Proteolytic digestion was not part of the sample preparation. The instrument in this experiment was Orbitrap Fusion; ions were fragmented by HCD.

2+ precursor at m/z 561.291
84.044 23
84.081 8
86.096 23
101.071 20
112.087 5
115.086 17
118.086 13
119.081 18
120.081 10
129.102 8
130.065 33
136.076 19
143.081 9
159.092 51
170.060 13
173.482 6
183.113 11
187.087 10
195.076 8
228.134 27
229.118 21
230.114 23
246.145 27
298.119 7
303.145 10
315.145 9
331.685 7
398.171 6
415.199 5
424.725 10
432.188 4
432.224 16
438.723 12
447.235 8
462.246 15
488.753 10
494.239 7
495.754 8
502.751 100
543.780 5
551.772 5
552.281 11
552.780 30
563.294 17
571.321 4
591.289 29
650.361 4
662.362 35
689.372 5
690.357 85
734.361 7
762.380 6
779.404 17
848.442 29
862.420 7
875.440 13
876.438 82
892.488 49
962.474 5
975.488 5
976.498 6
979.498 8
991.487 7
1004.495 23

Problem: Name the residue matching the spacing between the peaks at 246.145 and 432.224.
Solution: Gap 186.079: tryptophan (W), residue mass 186.079.

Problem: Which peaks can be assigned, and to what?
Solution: {"y1+": 118.086, "y2+": 246.145, "y3+": 432.224, "y7+": 979.498, "b2+": 143.081, "b4+": 462.246, "b5+": 591.289, "b6+": 690.357, "b7+": 876.438, "b7++": 438.723, "b8+": 1004.495, "b8++": 502.751, "y2-H2O+": 228.134, "y2-NH3+": 229.118, "y3-NH3+": 415.199, "y7-NH3+": 962.474, "b8-NH3++": 494.239, "a2+": 115.086, "a5+": 563.294, "a6+": 662.362, "a7+": 848.442, "a8+": 976.498, "p-H2O++": 552.281, "p-NH3++": 552.780, "WQ internal": 315.145, "Imm-E-H2O": 84.044, "Imm-Q": 101.071, "Imm-R-NH3": 112.087, "Imm-Y": 136.076, "Imm-W": 159.092}

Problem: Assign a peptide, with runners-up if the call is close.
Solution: AAYREVWQV 99%

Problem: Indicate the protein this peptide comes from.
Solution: Insulin receptor substrate 2 (IRS2, Q9Y4H2), residues 192 to 200.

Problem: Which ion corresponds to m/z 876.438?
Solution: m/z 876.438 is labelled b7+, which refers to the first 7 residues (AAYREVW), charge 1+.

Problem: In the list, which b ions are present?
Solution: b2, b4, b5, b6, b7 and b8.

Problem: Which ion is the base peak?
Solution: The signal at m/z 502.751 corresponds to b8++, namely the first 8 residues (AAYREVWQ), charge 2+.